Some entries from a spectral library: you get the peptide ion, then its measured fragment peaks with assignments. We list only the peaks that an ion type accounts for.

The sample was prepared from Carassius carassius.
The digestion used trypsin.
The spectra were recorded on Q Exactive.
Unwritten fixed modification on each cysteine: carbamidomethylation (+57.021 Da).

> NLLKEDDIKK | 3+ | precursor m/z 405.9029
* 200.139 58 "a2"
* 228.135 7 "b2"
* 242.186 16 "int LK"
* 257.197 10 "y2-H2O"
* 275.208 24 "y2"
* 360.103 7 "int EDD"
* 365.190 13 "y6-H2O 2+"
* 388.292 52 "y3"
* 473.189 4 "int EDDI"
* 485.782 7 "y8-H2O 2+"
* 488.198 8 "int KEDD"
* 503.317 13 "y4"
* 618.343 16 "y5"
* 729.376 31 "y6-H2O"
* 747.388 85 "y6"
* 811.386 4 "b7-NH3"
* 857.471 14 "y7-H2O"
* 875.488 65 "y7"
* 988.567 100 "y8"
* 1101.650 18 "y9"
Conf.: 99%

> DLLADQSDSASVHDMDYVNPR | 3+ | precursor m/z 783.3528
* 175.119 10 "y1"
* 201.123 49 "a2"
* 216.099 4 "int QS"
* 229.118 44 "b2"
* 253.092 5 "int HD"
* 272.172 17 "y2"
* 342.206 9 "b3"
* 386.214 5 "y3"
* 573.753 8 "y9 2+"
* 648.348 34 "y5"
* 803.354 9 "y14 2+"
* 894.414 10 "y7"
* 910.899 9 "y16 2+"
* 968.417 12 "y17 2+"
* 1003.926 5 "y18 2+"
* 1009.438 13 "y8"
* 1146.496 47 "y9"
* 1692.734 26 "y15"
* 2006.844 100 "y18"
Conf.: 99%

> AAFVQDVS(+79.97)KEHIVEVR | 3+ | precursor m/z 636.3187
* 175.119 10 "y1"
* 191.119 3 "int AF-CO"
* 219.113 4 "int AF"
* 219.149 23 "int FV-CO"
* 228.135 2 "int VQ"
* 244.092 3 "int QD"
* 247.144 9 "int FV"
* 257.162 2 "y2-NH3"
* 274.187 40 "y2"
* 290.150 42 "b3"
* 343.161 4 "int VQD"
* 361.223 5 "a4"
* 389.217 4 "b4"
* 403.230 11 "y3"
* 464.746 2 "b9-H3PO4 2+"
* 490.228 3 "int FVQD"
* 502.300 30 "y4"
* 588.964 4 "y14 3+"
* 615.381 28 "y5"
* 751.356 13 "y12-NH3 2+"
* 752.448 27 "y6"
* 809.403 4 "y13 2+"
* 833.952 23 "y14-H3PO4 2+"
* 881.483 23 "y7"
* 1078.598 41 "y9-H3PO4"
* 1292.687 78 "y11-H3PO4"
* 1390.671 9 "y11"
* 1420.753 67 "y12-H3PO4"
* 1519.821 100 "y13-H3PO4"
* 1764.877 11 "y14"
Conf.: 99%